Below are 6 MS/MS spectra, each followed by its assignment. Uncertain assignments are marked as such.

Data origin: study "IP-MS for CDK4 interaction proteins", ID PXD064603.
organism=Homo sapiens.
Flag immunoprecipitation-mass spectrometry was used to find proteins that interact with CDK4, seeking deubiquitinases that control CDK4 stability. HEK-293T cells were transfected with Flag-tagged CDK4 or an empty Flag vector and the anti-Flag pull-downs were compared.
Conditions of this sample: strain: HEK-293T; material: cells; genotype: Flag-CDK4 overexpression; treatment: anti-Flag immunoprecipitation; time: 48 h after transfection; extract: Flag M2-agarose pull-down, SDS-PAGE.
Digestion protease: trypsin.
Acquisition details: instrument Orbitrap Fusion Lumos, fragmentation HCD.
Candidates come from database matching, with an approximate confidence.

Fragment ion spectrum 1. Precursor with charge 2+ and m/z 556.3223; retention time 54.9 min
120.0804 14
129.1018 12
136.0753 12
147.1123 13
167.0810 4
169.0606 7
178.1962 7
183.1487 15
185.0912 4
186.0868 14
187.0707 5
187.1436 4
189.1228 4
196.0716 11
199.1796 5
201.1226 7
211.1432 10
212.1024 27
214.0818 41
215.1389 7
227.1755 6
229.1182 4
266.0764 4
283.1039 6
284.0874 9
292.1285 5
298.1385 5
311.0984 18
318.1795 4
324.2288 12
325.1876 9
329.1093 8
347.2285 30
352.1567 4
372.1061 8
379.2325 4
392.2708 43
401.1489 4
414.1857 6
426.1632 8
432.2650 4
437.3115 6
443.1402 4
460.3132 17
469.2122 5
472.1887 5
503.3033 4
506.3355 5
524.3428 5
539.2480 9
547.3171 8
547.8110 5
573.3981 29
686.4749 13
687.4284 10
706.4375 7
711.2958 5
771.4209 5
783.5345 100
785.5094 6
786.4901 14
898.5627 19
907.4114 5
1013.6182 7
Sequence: (fo)-NADPILISLK
Estimated probability: 0.80
Alternatives: anything else (confidence 0.20)
Peak assignments:
- 147.1123: y1
- 347.2285: y3
- 460.3132: y4
- 573.3981: y5
- 686.4749: y6
- 783.5345: y7
- 392.2708: y7(2+)
- 898.5627: y8
- 214.0818: b2
- 329.1093: b3
- 426.1632: b4
- 539.2480: b5
- 129.1018: y1-18
- 196.0716: b2-18
- 311.0984: b3-18
- 186.0868: a2
- 547.3171: precursor-18(2+)
- 547.8110: precursor-17(2+)
- 183.1487: internal PI-28
- 187.0707: internal AD
- 199.1796: internal IL-28
- 201.1226: internal IS
- 211.1432: internal PI
- 227.1755: internal IL
- 324.2288: internal PIL
- 437.3115: internal PILI
- 524.3428: internal PILIS

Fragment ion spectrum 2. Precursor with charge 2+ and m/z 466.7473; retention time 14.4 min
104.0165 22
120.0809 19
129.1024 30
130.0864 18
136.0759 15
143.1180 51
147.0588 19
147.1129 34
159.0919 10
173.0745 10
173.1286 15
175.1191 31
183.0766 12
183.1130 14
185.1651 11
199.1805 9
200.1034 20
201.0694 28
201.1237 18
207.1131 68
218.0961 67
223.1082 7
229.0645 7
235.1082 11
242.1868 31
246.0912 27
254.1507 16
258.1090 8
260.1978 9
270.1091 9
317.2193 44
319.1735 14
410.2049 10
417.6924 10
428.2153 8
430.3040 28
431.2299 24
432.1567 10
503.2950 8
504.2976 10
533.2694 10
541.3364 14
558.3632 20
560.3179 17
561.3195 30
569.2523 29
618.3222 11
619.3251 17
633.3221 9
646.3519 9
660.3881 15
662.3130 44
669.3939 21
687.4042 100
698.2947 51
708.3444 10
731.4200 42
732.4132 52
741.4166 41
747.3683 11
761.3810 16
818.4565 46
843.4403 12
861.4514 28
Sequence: AC(pam)EQIGLK
Estimated probability: 0.90
Calculated mass: 931.4797 Da
Precursor error: +0.4 ppm
Intensity explained: 36%
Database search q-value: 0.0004
From protein: LIM domain only protein 7 (LMO7, Q8WWI1)
Position in protein: 131-138
Peak assignments:
- 147.1129: y1
- 260.1978: y2
- 317.2193: y3
- 430.3040: y4
- 558.3632: y5
- 687.4042: y6
- 861.4514: y7
- 431.2299: y7(2+)
- 246.0912: b2
- 129.1024: y1-18
- 130.0864: y1-17
- 242.1868: y2-18
- 541.3364: y5-17
- 669.3939: y6-18
- 843.4403: y7-18
- 218.0961: a2
- 428.2153: internal EQIG
- 432.1567: internal C(pam)EQ

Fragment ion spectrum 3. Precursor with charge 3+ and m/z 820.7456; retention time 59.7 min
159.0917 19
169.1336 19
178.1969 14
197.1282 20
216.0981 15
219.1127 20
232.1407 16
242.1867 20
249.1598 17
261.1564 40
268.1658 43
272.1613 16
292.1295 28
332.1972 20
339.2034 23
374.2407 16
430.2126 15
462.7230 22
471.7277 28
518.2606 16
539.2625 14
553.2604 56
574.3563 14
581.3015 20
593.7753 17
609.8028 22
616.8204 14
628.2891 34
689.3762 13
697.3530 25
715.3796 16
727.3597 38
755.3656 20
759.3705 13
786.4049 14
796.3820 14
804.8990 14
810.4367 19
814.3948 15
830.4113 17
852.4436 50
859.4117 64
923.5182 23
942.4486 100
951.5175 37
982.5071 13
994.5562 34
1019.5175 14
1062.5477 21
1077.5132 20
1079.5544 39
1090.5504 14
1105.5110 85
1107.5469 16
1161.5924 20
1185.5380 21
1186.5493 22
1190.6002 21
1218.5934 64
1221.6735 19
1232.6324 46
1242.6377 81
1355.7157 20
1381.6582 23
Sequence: C(cam)RAPE(me)VSQYIYQVYDSILKN
Estimated probability: 0.45
Alternatives: C(cam)R(me)APEVSQYIYQVYDSILKN (confidence 0.40)
The doubt is over which residue is modified.
From protein: AP-2 complex subunit beta (AP2B1, P63010)
Position in protein: 918-937
Peak assignments (top candidate):
- 261.1564: y2
- 374.2407: y3
- 574.3563: y5
- 852.4436: y7
- 951.5175: y8
- 1242.6377: y10
- 1355.7157: y11
- 628.2891: b5
- 727.3597: b6
- 814.3948: b7
- 942.4486: b8
- 471.7277: b8(2+)
- 1105.5110: b9
- 553.2604: b9(2+)
- 1218.5934: b10
- 609.8028: b10(2+)
- 1381.6582: b11
- 755.3656: b12(2+)
- 804.8990: b13(2+)
- 1062.5477: y9-17
- 796.3820: b7-18
- 462.7230: b8-18(2+)
- 1077.5132: a9
- 1190.6002: a10
- 216.0981: internal SQ
- 242.1867: internal LK
- 292.1295: internal QY

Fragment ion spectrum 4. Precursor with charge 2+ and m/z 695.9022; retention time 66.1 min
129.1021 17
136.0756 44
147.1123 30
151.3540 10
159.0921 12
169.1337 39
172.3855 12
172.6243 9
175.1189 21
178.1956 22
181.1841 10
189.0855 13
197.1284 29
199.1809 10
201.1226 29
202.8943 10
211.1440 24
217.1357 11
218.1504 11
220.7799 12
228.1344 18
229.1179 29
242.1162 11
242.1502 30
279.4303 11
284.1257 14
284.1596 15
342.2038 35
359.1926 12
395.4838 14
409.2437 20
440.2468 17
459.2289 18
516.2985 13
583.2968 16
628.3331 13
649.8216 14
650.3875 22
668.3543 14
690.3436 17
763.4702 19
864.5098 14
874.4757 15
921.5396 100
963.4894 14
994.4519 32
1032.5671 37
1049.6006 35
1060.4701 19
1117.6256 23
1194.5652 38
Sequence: (fo)-SLLQGTILQYVK
Estimated probability: 0.85
Alternatives: anything else (confidence 0.15)
Calculated mass: 1389.7868 Da
Precursor error: +2.2 ppm
Intensity explained: 45%
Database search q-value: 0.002
Peak assignments:
- 147.1123: y1
- 409.2437: y3
- 650.3875: y5
- 763.4702: y6
- 864.5098: y7
- 921.5396: y8
- 1049.6006: y9
- 229.1179: b2
- 342.2038: b3
- 628.3331: b6
- 129.1021: y1-18
- 1032.5671: y9-17
- 516.2985: y9-18(2+)
- 201.1226: a2
- 242.1502: internal LQ
- 136.0756: immonium Y

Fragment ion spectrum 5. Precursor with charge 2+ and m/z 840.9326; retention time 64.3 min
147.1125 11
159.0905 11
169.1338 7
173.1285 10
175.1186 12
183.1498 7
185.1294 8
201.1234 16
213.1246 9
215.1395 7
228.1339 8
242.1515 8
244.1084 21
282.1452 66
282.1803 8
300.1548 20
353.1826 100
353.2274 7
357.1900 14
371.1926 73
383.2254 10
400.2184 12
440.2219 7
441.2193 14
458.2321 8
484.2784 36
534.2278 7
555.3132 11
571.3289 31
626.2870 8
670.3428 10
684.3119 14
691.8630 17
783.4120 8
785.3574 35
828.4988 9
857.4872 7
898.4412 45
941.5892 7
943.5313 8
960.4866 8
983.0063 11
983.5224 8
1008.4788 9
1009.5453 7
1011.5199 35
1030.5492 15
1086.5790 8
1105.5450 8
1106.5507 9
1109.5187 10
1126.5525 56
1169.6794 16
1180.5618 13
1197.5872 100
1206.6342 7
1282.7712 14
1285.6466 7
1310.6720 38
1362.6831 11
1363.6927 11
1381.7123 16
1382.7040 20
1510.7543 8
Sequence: (fo)-ALSAIADLLTNEHER
Estimated probability: 0.90
Calculated mass: 1679.8479 Da
Precursor error: +1.7 ppm
Intensity explained: 67%
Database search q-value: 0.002
From protein: Catenin delta-1 (CTNND1, O60716)
Position in protein: 711-725
Peak assignments:
- 175.1186: y1
- 441.2193: y3
- 684.3119: y5
- 785.3574: y6
- 898.4412: y7
- 1011.5199: y8
- 1126.5525: y9
- 1197.5872: y10
- 1310.6720: y11
- 1381.7123: y12
- 213.1246: b2
- 300.1548: b3
- 371.1926: b4
- 484.2784: b5
- 555.3132: b6
- 670.3428: b7
- 1109.5187: y9-17
- 1180.5618: y10-17
- 1363.6927: y12-18
- 282.1452: b3-18
- 353.1826: b4-18
- 185.1294: a2
- 173.1285: internal LS-28
- 201.1234: internal LS
- 215.1395: internal LT
- 1382.7040: y12 iso1

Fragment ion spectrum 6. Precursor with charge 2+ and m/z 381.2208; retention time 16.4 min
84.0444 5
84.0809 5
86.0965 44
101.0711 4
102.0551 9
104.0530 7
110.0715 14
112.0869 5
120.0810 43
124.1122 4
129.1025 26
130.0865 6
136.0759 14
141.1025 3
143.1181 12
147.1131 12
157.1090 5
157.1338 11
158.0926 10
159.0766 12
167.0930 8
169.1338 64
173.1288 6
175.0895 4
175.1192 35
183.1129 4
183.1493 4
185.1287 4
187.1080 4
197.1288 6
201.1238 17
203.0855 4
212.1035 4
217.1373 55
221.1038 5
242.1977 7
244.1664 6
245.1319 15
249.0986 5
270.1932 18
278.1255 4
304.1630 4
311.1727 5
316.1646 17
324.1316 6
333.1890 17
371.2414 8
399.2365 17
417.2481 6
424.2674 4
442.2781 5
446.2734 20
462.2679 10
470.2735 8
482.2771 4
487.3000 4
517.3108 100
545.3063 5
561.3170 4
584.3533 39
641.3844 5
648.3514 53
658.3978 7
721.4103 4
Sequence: IMAIGTR
Estimated probability: 0.98
Calculated mass: 760.4265 Da
Precursor error: +0.7 ppm
Intensity explained: 45%
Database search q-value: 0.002
From protein: Lethal(2) giant larvae protein homolog 1 (LLGL1, Q15334)
Position in protein: 48-54
Peak assignments:
- 175.1192: y1
- 333.1890: y3
- 446.2734: y4
- 517.3108: y5
- 648.3514: y6
- 245.1319: b2
- 157.1090: y1-18
- 158.0926: y1-17
- 217.1373: a2
- 157.1338: internal AI-28
- 159.0766: internal GT
- 175.0895: internal MA-28
- 185.1287: internal AI
- 203.0855: internal MA
- 86.0965: immonium L/I
- 104.0530: immonium M
- 112.0869: immonium R-17